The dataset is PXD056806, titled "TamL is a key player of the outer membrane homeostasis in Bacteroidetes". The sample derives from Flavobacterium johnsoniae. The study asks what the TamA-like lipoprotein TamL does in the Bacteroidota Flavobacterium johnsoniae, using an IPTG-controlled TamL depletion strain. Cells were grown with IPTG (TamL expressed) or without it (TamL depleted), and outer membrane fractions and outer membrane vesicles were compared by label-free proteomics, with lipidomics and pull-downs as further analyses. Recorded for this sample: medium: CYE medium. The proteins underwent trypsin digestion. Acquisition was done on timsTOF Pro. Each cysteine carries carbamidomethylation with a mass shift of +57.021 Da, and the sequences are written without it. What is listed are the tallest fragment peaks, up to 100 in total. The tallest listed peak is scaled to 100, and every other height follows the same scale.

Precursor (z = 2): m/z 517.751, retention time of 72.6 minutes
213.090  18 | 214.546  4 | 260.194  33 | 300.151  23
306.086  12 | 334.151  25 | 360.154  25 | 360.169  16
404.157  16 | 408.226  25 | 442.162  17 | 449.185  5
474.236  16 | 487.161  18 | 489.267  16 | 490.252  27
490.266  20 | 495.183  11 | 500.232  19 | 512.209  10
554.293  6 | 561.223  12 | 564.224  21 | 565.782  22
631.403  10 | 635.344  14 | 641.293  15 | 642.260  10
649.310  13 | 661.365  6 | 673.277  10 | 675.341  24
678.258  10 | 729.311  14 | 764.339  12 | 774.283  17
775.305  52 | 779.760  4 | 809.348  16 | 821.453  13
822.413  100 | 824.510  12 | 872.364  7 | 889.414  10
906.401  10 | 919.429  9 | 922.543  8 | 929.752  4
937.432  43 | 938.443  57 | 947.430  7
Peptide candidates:
1) PDFWNDLK, 99%
Formula: C49H67N11O14
Intensity explained: 36%
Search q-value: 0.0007
Protein: 3-phosphoshikimate 1-carboxyvinyltransferase (aroA, A0A1M5T8M1)
Protein's organism: Flavobacterium johnsoniae
Observed mass: 1033.487 Da
Specificity: one end was not made by the enzyme
Assignments: 213.09 -> b2, 260.19 -> y2, 360.15 -> b3, 489.27 -> y4, 642.26 -> b5-H2O, 675.34 -> y5, 775.31 -> b6, 822.41 -> y6, 919.43 -> y7-H2O, 937.43 -> y7